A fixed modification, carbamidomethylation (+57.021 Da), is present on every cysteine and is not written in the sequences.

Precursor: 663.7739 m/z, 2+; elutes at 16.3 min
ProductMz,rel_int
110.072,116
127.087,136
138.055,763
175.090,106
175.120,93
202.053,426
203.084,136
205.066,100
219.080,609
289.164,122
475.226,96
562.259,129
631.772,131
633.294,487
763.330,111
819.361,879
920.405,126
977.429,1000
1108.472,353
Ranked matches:
  AM(ox)MGTGEASGENR [99%]
Mods: oxidation on M2; Precursor mass error: -0.6 ppm; Matched intensity: 68%; Bond coverage: 9 of 12; Protein: Cell division protein FtsZ (ftsZ, A1BAK7); Location: 229-241; Residues the ladder does not order: A1-M2, G6-E7, G10-E11
Fragment ions: y1 (175.12), b2 (219.08), y2 (289.16), y4 (475.23), y5 (562.26), parent-CH4SO^2 (631.77), y6 (633.29), y8 (819.36), y9 (920.41), y10 (977.43), y11 (1108.47)

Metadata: Organism(s): Paracoccus denitrificans PD1222. Experimental condition: strain: PD1222; material: cells; time: mid-exponential phase; extract: SDS lysate, tryptic peptides (SP3). The digest was prepared with trypsin. Instrument for these spectra: Q Exactive.